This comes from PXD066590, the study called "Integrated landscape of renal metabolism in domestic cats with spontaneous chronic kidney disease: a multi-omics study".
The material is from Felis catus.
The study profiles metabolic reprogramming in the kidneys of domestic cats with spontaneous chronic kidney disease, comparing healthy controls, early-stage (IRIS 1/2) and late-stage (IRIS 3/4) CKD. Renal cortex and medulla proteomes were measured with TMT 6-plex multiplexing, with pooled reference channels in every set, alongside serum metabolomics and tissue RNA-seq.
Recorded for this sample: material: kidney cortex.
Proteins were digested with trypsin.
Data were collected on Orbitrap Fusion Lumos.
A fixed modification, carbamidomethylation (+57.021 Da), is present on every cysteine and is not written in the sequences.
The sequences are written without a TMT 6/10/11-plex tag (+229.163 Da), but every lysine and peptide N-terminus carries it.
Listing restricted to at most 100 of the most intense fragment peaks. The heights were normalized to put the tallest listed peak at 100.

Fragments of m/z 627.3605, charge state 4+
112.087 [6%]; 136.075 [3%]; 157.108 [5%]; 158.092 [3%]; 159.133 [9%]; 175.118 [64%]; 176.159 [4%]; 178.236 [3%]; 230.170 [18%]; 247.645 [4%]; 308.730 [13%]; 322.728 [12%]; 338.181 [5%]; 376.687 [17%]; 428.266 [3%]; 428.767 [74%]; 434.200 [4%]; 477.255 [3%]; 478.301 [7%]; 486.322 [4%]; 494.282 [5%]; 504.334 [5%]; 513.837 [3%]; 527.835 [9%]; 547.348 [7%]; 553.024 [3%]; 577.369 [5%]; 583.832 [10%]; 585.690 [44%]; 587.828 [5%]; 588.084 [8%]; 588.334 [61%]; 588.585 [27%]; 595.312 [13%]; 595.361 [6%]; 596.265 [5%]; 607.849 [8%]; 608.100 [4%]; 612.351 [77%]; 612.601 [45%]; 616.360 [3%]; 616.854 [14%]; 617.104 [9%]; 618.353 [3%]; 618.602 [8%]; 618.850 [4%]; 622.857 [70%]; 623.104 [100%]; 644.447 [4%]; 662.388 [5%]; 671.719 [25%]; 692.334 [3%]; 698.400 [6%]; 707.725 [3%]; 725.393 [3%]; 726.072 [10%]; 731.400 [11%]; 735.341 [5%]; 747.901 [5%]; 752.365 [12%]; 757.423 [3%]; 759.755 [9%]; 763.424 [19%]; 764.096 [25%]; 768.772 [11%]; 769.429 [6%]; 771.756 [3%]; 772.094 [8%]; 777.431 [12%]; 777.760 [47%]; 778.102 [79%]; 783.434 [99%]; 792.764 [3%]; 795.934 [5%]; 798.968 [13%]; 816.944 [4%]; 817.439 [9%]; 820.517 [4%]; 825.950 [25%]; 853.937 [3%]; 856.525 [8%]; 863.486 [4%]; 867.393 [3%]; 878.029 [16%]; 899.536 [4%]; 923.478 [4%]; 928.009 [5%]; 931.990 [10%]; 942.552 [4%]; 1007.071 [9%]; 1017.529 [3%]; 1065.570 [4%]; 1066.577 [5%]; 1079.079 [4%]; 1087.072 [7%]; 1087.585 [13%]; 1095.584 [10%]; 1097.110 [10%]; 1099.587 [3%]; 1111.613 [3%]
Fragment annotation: 112.087 = imm. R-NH3 | 136.075 = imm. Y | 157.108 = y(1)-H2O | 158.092 = y(1)-NH3 | 175.118 = y(1) | 230.170 = tag ion | 247.645 = y(3)^2 | 322.728 = b(2)^2 | 376.687 = y(5)^2 | 428.767 = b(4)^2 | 434.200 = y(6)^2 | 477.255 = y(3)-NH3 | 478.301 = b(5)^2 | 494.282 = y(3) | 504.334 = b(8)^3 | 527.835 = b(6)^2 | 547.348 = b(9)^3 | 577.369 = b(7)^2 | 585.690 = b(10)^3 | 622.857 = prec-H2O^4 | 623.104 = prec-NH3^4 | 644.447 = b(2) | 671.719 = b(12)^3 | 726.072 = b(13)^3 | 735.341 = y(5)-NH3 | 752.365 = y(5) | 778.102 = b(14)^3 | 816.944 = y(11)-H2O^2 | 817.439 = y(11)-NH3^2 | 820.517 = b(9)^2 | 825.950 = y(11)^2 | 856.525 = b(4) | 867.393 = y(6) | 878.029 = b(10)^2 | 923.478 = y(13)-NH3^2 | 931.990 = y(13)^2 | 942.552 = b(11)^2 | 1007.071 = b(12)^2
Best match: GKPDVVVKEDEEYRR, probability 99%
Modifications: only the fixed ones | Calculated mass: 2505.4160 Da | Protein match: Acetyl-CoA acetyltransferase, mitochondrial (ACAT1, A0ABI7XE45) | Location: 244-258 | Taxon: Felis catus | Measured neutral mass: 2505.413 Da